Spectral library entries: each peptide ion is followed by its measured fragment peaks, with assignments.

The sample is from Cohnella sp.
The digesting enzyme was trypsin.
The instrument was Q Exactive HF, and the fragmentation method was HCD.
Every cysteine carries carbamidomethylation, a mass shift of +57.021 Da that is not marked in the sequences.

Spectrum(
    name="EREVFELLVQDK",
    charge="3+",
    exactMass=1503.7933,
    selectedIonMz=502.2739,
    mz_array=np.array([101.072, 102.056, 110.072, 120.081, 129.102, 130.051, 130.087, 136.076, 147.113, 175.120, 183.113, 185.129, 185.165, 199.180, 200.140, 201.124, 213.160, 215.139, 227.176, 228.135, 241.101, 243.135, 244.094, 244.131, 249.125, 260.197, 262.141, 277.119, 299.140, 301.680, 303.491, 303.534, 317.172, 341.220, 343.162, 348.192, 372.188, 373.172, 381.695, 389.230, 390.199, 395.690, 415.194, 438.234, 486.266, 489.268, 496.252, 514.262, 602.352, 633.335, 634.355, 643.323, 661.330, 678.418, 715.437, 744.479, 762.383, 772.364, 777.453, 790.373, 826.471, 844.484, 875.459, 903.460]),
    intensity_array=np.array([6.72, 35.82, 7.02, 100.00, 17.98, 5.63, 9.70, 35.55, 19.59, 9.20, 5.30, 5.73, 18.92, 12.94, 23.69, 5.01, 8.64, 6.88, 11.00, 17.70, 6.87, 7.30, 7.29, 4.42, 6.32, 4.90, 33.18, 10.57, 15.62, 8.29, 5.08, 8.59, 9.54, 5.03, 8.36, 5.27, 22.56, 27.10, 5.08, 13.98, 32.32, 4.97, 13.18, 6.28, 14.86, 97.51, 11.35, 50.68, 69.53, 10.28, 10.83, 7.54, 45.29, 14.36, 33.30, 5.62, 8.44, 6.62, 20.84, 95.02, 7.89, 10.72, 4.83, 42.70]),
    label=["immonium Q", "a1+", "", "immonium F", "y1-H2O+", "", "y1-NH3+", "", "y1+", "", "", "", "internal LV-CO", "internal LL-CO", "internal VQ-CO", "", "internal LV", "internal EL-CO", "internal LL", "internal VQ", "", "internal EL", "internal QD", "y2-H2O+", "b4-NH3++", "", "y2+", "internal FE", "", "y5++", "", "", "", "internal LVQ", "internal VQD", "", "y3-H2O+", "y3-NH3+", "", "", "y3+", "b6++", "b3+", "", "a4+", "y4+", "b4-H2O+", "b4+", "y5+", "a5+", "", "b5-H2O+", "b5+", "", "y6+", "", "a6+", "b6-H2O+", "", "b6+", "y7-H2O+", "y7+", "a7+", "b7+"]
)
Reliability: 0.99

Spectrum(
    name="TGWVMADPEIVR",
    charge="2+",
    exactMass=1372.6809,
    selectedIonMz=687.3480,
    mz_array=np.array([112.087, 120.081, 129.102, 136.076, 147.113, 157.109, 159.077, 159.092, 169.097, 175.119, 185.165, 187.088, 197.092, 200.103, 225.087, 226.116, 244.109, 254.161, 258.162, 260.198, 286.155, 302.149, 303.513, 305.160, 345.156, 372.155, 374.240, 401.288, 416.229, 443.194, 444.227, 473.308, 526.226, 575.264, 613.367, 643.870, 645.395, 658.360, 665.381, 678.875, 679.373, 710.386, 711.380, 716.431, 728.393, 760.921, 799.432, 801.458, 829.522, 830.521, 930.469, 931.461, 940.492, 1000.603, 1002.598, 1029.541, 1031.528, 1053.578, 1131.658, 1148.671, 1149.669, 1161.578, 1200.639, 1218.655]),
    intensity_array=np.array([5.27, 14.73, 12.55, 10.53, 7.24, 11.39, 5.93, 100.00, 34.07, 25.85, 6.99, 12.78, 53.40, 3.99, 69.54, 4.10, 8.74, 5.37, 9.44, 4.93, 6.52, 5.30, 7.66, 5.68, 63.77, 9.76, 6.35, 11.46, 6.58, 5.62, 13.89, 5.44, 8.01, 4.12, 83.02, 5.15, 6.84, 10.84, 21.33, 18.52, 46.60, 18.68, 5.54, 16.32, 13.95, 4.20, 27.18, 4.46, 4.31, 11.00, 57.47, 29.51, 6.67, 8.25, 10.24, 32.83, 4.81, 5.69, 5.94, 6.08, 39.70, 4.64, 5.94, 12.53]),
    label=["immonium R-NH3", "", "", "", "", "y1-H2O+", "b2+", "immonium W", "", "y1+", "", "", "", "", "", "", "internal GW", "", "internal WV-CO", "", "internal WV", "", "", "", "b3+", "", "", "", "a4+", "", "b4+", "", "", "b5+", "y5+", "", "", "", "", "", "", "y6-H2O+", "", "", "y6+", "", "y7+", "", "", "", "y8+", "", "", "", "", "y9+", "", "", "", "", "", "", "", ""]
)
Reliability: 0.99